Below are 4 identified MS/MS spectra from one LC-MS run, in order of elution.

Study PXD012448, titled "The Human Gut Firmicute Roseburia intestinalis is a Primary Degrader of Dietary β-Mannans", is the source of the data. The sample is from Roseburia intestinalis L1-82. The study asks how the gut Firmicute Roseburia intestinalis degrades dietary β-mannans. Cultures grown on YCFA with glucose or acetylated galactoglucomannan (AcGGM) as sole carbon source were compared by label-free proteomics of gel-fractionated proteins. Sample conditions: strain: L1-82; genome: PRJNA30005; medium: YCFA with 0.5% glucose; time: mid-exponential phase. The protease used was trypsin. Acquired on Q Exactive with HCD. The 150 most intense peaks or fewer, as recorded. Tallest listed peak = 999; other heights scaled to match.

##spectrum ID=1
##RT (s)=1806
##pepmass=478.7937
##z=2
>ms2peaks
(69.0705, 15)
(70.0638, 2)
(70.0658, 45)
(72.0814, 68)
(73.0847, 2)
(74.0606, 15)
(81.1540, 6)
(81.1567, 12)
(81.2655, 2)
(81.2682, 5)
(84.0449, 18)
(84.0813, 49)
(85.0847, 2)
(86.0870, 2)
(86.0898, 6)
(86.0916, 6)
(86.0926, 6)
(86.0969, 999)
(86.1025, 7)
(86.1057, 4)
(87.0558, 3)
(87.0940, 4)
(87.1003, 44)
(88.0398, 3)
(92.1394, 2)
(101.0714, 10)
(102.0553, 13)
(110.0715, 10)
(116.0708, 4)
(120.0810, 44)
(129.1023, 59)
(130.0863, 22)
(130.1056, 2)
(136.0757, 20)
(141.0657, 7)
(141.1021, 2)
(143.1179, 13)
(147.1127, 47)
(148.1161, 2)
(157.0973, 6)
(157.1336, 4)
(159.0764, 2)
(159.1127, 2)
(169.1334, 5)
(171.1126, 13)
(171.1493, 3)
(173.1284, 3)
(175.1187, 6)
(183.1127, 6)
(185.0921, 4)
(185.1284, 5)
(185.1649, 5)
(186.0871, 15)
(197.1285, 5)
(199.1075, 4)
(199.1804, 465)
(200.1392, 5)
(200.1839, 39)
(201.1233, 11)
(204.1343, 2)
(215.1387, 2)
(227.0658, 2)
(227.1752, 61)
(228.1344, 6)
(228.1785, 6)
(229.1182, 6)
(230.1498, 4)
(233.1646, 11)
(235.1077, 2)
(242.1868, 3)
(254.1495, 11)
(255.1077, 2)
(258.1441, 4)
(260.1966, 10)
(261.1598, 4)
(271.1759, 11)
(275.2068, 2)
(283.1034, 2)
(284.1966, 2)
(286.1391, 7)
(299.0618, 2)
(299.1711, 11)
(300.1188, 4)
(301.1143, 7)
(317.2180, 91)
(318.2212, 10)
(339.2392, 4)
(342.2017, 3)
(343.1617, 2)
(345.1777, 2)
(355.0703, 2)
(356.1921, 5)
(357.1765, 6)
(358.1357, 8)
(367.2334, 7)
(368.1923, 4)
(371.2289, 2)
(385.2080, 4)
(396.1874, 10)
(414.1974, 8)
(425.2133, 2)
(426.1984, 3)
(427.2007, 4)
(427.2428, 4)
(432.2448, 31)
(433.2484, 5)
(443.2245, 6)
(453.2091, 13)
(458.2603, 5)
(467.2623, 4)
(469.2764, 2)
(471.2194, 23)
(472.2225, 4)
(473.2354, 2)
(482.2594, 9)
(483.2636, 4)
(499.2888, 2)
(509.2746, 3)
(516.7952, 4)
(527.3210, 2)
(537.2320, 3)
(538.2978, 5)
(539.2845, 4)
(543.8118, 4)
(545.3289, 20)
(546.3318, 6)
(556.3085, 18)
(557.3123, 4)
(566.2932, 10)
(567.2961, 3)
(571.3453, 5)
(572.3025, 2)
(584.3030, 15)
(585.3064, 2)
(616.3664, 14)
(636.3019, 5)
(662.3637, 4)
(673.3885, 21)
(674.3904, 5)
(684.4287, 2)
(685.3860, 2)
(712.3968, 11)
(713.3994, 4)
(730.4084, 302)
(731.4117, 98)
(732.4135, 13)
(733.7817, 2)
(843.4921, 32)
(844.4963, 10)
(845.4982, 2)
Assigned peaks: 86.0969 L/I immonium, 199.1804 a_2, 730.4084 y_8, 731.4117 y_8 13C, 317.2180 y_3, 227.1752 b_2, 129.1023 y_1-H2O, 84.0813 K-NH3 immonium, 147.1127 y_1, 200.1839 a_2 13C, 843.4921 y_9, 432.2448 y_4, 130.0863 y_1-NH3, 673.3885 y_7, 545.3289 y_5, 186.0871 internal GGA, 616.3664 y_6, 171.1126 internal IG, 732.4135 y_8 13C2, 143.1179 internal IG-CO, 201.1233 internal LD-CO, 712.3968 y_8-H2O, 299.1711 internal IGGA, 318.2212 y_3 13C, 844.4963 y_9 13C, 260.1966 y_2, 286.1391 internal LDG, 228.1344 internal IGG, 228.1785 b_2 13C, 229.1182 internal LD, 546.3318 y_5 13C, 357.1765 internal GALD, 674.3904 y_7 13C, 433.2484 y_4 13C, 185.1284 internal AL, 713.3994 y_8-H2O 13C, 157.1336 internal AL-CO, 242.1868 y_2-H2O, 88.0398 D immonium, 130.1056 y_1-H2O 13C, 845.4982 y_9 13C2, 85.0847 K-NH3 immonium 13C, 284.1966 b_3, 148.1161 y_1 13C, 527.3210 y_5-H2O
Possible identities:
- LIGGALDGLK - 99%
Likely also present: TKDLLILVDQM(ox)K (3+), giving 230.1498 b_2, 345.1777 b_3, 458.2603 b_4, 537.2320 y_4, 571.3453 b_5, 636.3019 y_5, 684.4287 b_6

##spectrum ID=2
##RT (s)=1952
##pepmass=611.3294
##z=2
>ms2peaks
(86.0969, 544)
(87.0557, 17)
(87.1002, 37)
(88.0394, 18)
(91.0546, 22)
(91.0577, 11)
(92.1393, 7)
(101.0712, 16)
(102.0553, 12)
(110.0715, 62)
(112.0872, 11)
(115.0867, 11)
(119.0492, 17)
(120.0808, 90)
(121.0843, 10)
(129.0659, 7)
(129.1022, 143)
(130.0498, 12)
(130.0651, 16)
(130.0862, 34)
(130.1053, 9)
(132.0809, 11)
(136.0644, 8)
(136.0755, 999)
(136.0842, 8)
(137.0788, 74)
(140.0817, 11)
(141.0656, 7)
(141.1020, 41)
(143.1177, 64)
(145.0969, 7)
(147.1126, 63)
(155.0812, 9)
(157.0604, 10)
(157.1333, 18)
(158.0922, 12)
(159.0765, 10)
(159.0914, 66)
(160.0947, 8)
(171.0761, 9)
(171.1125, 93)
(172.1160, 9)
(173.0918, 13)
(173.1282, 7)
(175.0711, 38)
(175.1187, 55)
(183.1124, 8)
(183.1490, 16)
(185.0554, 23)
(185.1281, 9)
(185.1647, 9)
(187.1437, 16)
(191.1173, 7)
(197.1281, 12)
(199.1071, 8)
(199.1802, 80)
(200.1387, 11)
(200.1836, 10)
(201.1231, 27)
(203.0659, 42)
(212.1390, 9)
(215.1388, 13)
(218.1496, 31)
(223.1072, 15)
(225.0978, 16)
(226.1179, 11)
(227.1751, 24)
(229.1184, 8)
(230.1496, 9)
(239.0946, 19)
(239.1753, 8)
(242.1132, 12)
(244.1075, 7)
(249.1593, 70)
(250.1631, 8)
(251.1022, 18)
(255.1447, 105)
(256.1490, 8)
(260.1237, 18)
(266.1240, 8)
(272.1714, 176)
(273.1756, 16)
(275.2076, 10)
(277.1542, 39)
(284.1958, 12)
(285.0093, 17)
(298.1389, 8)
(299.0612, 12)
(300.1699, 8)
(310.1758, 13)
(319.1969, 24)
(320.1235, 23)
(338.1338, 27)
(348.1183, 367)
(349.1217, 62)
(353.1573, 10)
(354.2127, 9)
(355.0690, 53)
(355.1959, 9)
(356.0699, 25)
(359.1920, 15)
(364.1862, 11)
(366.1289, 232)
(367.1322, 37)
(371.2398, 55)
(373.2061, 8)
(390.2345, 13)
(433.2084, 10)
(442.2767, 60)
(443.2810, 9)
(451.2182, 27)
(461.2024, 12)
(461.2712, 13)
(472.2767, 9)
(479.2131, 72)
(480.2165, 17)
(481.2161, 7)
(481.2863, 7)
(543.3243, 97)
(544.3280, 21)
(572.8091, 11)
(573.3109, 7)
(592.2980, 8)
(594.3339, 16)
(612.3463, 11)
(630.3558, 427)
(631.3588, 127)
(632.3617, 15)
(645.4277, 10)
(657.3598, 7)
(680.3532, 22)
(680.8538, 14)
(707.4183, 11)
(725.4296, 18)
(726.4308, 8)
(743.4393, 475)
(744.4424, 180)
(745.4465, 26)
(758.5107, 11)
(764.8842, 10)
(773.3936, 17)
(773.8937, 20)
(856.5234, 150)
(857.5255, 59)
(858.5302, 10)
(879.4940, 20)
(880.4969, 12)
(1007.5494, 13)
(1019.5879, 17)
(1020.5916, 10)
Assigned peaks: 136.0755 Y immonium, 86.0969 L/I immonium, 743.4393 y_7, 630.3558 y_6, 348.1183 b_3-H2O, 366.1289 b_3, 744.4424 y_7 13C, 272.1714 y_2, 856.5234 y_8, 631.3588 y_6 13C, 255.1447 y_2-NH3, 543.3243 y_5, 171.1125 internal AV, 199.1802 internal II-CO, 137.0788 Y immonium 13C, 479.2131 b_4, 249.1593 internal YI-CO, 143.1177 internal AV-CO, 349.1217 b_3-H2O 13C, 442.2767 y_4, 857.5255 y_8 13C, 175.1187 y_1, 371.2398 y_3, 203.0659 b_2, 277.1542 internal YI, 175.0711 a_2, 367.1322 b_3 13C, 87.1002 L/I immonium 13C, 451.2182 a_4, 338.1338 a_3, 201.1231 internal IS, 745.4465 y_7 13C2, 227.1751 internal II, 185.0554 b_2-H2O, 544.3280 y_5 13C, 251.1022 internal SY, 260.1237 internal STA, 88.0394 a_1, 725.4296 y_7-H2O, 1019.5879 y_9, 480.2165 b_4 13C, 273.1756 y_2 13C, 632.3617 y_6 13C2, 223.1072 internal SY-CO, 359.1920 internal STAV, 173.0918 internal TA, 242.1132 internal STA-H2O, 158.0922 y_1-NH3, 197.1281 internal VP, 461.2024 b_4-H2O, 112.0872 R-NH3 immonium, 364.1862 internal SYI, 200.1836 internal II-CO 13C, 1020.5916 y_9 13C, 858.5302 y_8 13C2, 354.2127 y_3-NH3, 172.1160 internal AV 13C, 443.2810 y_4 13C, 155.0812 internal TA-H2O, 250.1631 internal YI-CO 13C, 373.2061 internal ISTA, 256.1490 y_2-NH3 13C, 183.1124 internal IS-H2O, 592.2980 b_5, 726.4308 y_7-H2O 13C, 173.1282 internal IS-CO, 145.0969 internal TA-CO, 481.2161 b_4 13C2
Possible identities:
- DSYIISTAVPR - 99%

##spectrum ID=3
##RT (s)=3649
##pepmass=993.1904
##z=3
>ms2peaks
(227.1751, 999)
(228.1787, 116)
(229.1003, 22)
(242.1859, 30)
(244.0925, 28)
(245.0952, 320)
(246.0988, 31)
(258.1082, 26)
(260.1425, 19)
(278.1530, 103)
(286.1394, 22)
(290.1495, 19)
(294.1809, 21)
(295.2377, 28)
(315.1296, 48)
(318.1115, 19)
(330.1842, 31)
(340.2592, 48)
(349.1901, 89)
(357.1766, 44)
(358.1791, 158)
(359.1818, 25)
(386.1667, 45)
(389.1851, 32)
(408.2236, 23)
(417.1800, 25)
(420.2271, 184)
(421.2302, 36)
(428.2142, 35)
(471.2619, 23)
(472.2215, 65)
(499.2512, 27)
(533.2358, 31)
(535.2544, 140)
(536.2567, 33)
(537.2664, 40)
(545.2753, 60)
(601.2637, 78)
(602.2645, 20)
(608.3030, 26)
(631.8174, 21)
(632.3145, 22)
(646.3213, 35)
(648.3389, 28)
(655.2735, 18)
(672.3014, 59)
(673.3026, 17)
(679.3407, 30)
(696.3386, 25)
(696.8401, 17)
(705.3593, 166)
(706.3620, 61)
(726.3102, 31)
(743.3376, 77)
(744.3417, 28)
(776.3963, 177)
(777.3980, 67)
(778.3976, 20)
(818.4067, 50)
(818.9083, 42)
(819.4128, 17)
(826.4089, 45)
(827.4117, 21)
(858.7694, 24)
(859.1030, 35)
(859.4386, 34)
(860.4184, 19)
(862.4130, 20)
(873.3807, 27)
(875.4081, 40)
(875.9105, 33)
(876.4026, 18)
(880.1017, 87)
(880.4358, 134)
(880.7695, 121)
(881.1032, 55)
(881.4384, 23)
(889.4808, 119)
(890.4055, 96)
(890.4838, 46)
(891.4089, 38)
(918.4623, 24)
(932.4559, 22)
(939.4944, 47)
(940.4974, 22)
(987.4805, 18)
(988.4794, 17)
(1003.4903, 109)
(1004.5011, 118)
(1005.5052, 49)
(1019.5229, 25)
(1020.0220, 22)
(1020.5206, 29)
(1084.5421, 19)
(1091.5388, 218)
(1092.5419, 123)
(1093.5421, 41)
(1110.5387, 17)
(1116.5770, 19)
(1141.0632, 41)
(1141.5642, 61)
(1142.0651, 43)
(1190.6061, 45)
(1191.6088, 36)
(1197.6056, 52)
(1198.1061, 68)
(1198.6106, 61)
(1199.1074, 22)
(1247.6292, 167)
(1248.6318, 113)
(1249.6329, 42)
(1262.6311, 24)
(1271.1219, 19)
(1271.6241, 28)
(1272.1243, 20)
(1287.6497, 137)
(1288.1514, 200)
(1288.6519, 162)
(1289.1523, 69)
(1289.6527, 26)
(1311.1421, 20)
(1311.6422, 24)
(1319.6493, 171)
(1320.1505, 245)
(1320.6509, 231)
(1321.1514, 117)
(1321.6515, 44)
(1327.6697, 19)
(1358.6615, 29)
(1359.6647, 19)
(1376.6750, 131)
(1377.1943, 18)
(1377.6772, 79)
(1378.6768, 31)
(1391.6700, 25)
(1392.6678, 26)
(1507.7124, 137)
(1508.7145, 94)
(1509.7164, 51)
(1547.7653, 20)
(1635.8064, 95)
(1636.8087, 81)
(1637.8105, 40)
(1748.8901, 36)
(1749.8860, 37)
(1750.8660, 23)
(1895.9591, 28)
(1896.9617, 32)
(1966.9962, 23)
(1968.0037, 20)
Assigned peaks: 227.1751 b_2, 245.0952 internal PM(ox), 1320.1505 y_25²⁺ 13C, 1320.6509 y_25²⁺ 13C2, 1091.5388 y_11, 1288.1514 y_25-CH4SO²⁺ 13C, 420.2271 y_4, 776.3963 y_8, 1319.6493 y_25²⁺, 1247.6292 y_13, 705.3593 y_7, 1288.6519 y_25-CH4SO²⁺ 13C2, 358.1791 internal IPM(ox), 535.2544 y_5, 1287.6497 y_25-CH4SO²⁺, 1507.7124 y_15, 880.4358 y_25³⁺ 13C, 1376.6750 y_14, 1092.5419 y_11 13C, 880.7695 y_25³⁺ 13C2, 889.4808 y_9, 1004.5011 y_10, 1321.1514 y_25²⁺ 13C3, 228.1787 b_2 13C, 1248.6318 y_13 13C, 278.1530 y_2, 1635.8064 y_16, 1508.7145 y_15 13C, 349.1901 y_3, 880.1017 y_25³⁺, 1636.8087 y_16 13C, 1377.6772 y_14 13C, 601.2637 internal PM(ox)INE, 1289.1523 y_25-CH4SO²⁺ 13C3, 1198.1061 y_23²⁺ 13C, 777.3980 y_8 13C, 472.2215 internal PM(ox)IN, 1141.5642 y_22²⁺ 13C, 1198.6106 y_23²⁺ 13C2, 706.3620 y_7 13C, 672.3014 internal PM(ox)INEA, 881.1032 y_25³⁺ 13C3, 1197.6056 y_23²⁺, 1509.7164 y_15 13C2, 818.4067 y_16²⁺, 1005.5052 y_10 13C, 315.1296 internal NEA, 340.2592 b_3, 890.4838 y_9 13C, 1190.6061 y_12, 386.1667 internal NEAA, 357.1766 internal INE, 1142.0651 y_22²⁺ 13C2, 818.9083 y_16²⁺ 13C, 1249.6329 y_13 13C2, 1093.5421 y_11 13C2, 1141.0632 y_22²⁺, 537.2664 y_11-H2O²⁺, 1637.8105 y_16 13C2, 1749.8860 y_17 13C, 1191.6088 y_12 13C, 1748.8901 y_17, 421.2302 y_4 13C, 428.2142 internal INEA, 536.2567 y_5 13C, 389.1851 internal KME, 1896.9617 y_18 13C, 246.0988 internal PM(ox) 13C, 1378.6768 y_14 13C2, 242.1859 internal IK, 1358.6615 y_14-H2O, 1020.5206 y_20²⁺ 13C2, 244.0925 internal NE, 648.3389 y_6, 1271.6241 y_24²⁺ 13C, 1895.9591 y_18, 258.1082 internal DAA, 417.1800 internal MEGV, 1019.5229 y_20²⁺, 359.1818 internal IPM(ox) 13C, 1311.6422 y_25-NH3²⁺ 13C, 1966.9962 y_19, 471.2619 internal LIPM(ox), 1020.0220 y_20²⁺ 13C, 1199.1074 y_23²⁺ 13C3, 286.1394 internal EGV, 1272.1243 y_24²⁺ 13C2, 1311.1421 y_25-NH3²⁺, 602.2645 internal PM(ox)INE 13C, 778.3976 y_8 13C2, 1968.0037 y_19 13C, 318.1115 internal MEG, 1359.6647 y_14-H2O 13C, 260.1425 y_2-H2O, 1271.1219 y_24²⁺, 290.1495 internal AAF, 987.4805 y_10-NH3, 988.4794 y_10-NH3 13C, 819.4128 y_16²⁺ 13C2, 673.3026 internal PM(ox)INEA 13C
Possible identities:
- ILIPM(ox)INEAAFIKMEGVSDIAGIDAAMK - 99%

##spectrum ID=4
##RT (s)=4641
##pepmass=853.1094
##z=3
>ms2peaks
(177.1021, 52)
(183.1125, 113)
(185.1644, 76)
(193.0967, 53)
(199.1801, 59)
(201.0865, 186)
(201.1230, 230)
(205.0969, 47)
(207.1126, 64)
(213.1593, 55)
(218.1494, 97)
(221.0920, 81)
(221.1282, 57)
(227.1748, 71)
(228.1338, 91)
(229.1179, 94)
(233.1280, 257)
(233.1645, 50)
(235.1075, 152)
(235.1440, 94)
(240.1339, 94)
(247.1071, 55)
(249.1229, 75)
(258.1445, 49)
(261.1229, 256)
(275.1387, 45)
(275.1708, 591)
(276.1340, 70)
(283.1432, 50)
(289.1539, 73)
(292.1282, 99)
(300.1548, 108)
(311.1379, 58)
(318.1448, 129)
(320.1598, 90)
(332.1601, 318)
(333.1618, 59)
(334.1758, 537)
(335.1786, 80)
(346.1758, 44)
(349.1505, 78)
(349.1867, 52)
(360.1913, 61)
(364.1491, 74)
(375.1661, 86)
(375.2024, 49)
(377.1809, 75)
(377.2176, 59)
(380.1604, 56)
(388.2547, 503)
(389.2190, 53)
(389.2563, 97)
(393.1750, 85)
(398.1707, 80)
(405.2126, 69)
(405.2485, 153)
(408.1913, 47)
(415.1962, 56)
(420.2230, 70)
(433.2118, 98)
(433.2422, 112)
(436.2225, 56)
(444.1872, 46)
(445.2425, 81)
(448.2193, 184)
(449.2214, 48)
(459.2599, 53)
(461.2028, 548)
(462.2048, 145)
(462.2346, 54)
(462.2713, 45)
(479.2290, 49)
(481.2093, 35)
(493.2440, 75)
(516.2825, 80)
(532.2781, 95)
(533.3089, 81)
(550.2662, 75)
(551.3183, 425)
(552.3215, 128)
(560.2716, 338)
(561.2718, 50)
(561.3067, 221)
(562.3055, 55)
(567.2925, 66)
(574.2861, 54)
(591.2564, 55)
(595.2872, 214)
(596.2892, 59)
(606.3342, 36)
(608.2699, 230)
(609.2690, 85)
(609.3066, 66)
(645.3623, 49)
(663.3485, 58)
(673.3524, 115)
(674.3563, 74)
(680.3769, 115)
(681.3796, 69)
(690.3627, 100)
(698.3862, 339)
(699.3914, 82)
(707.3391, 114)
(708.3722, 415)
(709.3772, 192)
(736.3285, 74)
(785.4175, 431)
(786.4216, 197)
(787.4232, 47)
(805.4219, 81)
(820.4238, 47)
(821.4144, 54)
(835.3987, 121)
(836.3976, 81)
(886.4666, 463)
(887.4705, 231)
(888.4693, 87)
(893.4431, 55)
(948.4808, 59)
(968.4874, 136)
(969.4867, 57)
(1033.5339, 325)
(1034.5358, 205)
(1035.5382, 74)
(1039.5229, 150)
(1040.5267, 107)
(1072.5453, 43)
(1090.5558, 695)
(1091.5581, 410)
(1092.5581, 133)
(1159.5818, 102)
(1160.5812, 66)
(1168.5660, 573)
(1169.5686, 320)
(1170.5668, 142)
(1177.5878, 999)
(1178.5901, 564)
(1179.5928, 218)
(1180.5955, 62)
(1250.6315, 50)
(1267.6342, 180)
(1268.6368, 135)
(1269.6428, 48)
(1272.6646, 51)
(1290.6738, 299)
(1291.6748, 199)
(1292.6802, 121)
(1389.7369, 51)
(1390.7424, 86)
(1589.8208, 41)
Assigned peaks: 1177.5878 y_11, 1090.5558 y_10, 275.1708 y_3, 1168.5660 b_11, 1178.5901 y_11 13C, 461.2028 internal PYAE, 334.1758 b_3, 388.2547 y_4, 886.4666 y_8, 785.4175 y_7, 551.3183 y_5, 708.3722 b_7, 1091.5581 y_10 13C, 698.3862 y_6, 560.2716 internal PYAEV, 1033.5339 y_9, 1169.5686 b_11 13C, 332.1601 internal PYA, 1290.6738 y_12, 233.1280 internal PY-CO, 261.1229 internal PY, 887.4705 y_8 13C, 201.1230 y_2-NH3, 561.3067 b_6, 1179.5928 y_11 13C2, 1034.5358 y_9 13C, 1291.6748 y_12 13C, 786.4216 y_7 13C, 709.3772 b_7 13C, 201.0865 internal AE, 1267.6342 b_12, 405.2485 a_4, 235.1075 internal YA, 1039.5229 b_10, 462.2048 internal PYAE 13C, 1170.5668 b_11 13C2, 968.4874 b_9, 1268.6368 b_12 13C, 1092.5581 y_10 13C2, 552.3215 y_5 13C, 1292.6802 y_12 13C2, 673.3524 internal PYAEVI, 680.3769 a_7, 433.2422 b_4, 300.1548 internal AEV, 1040.5267 b_10 13C, 1159.5818 y_11-H2O, 690.3627 b_7-H2O, 292.1282 internal SGF, 218.1494 y_2, 389.2563 y_4 13C, 229.1179 internal EV, 228.1338 internal VGA, 320.1598 internal GYV, 888.4693 y_8 13C2, 1390.7424 y_13 13C, 393.1750 internal SGFT, 699.3914 y_6 13C, 533.3089 a_6, 221.0920 internal GY, 805.4219 b_8, 335.1786 b_3 13C, 398.1707 internal SFY, 185.1644 internal VI-CO, 377.1809 internal GYVG, 249.1229 internal FT, 364.1491 internal YAE, 1035.5382 y_9 13C2, 674.3563 internal PYAEVI 13C, 276.1340 internal GAF, 405.2126 internal ISGF, 681.3796 a_7 13C, 1160.5812 y_11-H2O 13C, 207.1126 internal YA-CO, 1180.5955 y_11 13C3, 333.1618 internal PYA 13C, 311.1379 internal FY, 969.4867 b_9 13C, 221.1282 internal FT-CO, 380.1604 internal SFY-H2O, 213.1593 internal VI, 562.3055 b_6 13C, 193.0967 internal GY-CO, 177.1021 internal GF-CO, 1389.7369 y_13, 1272.6646 y_12-H2O, 283.1432 internal FY-CO, 561.2718 internal PYAEV 13C, 479.2290 internal AFPY, 258.1445 y_3-NH3, 375.2024 internal VGAF, 1269.6428 b_12 13C2, 408.1913 internal FPY, 205.0969 internal GF, 787.4232 y_7 13C2, 1072.5453 y_10-H2O, 1589.8208 y_15
Possible identities:
- IGYVGAFPYAEVISGFTSFYLGAK - 99%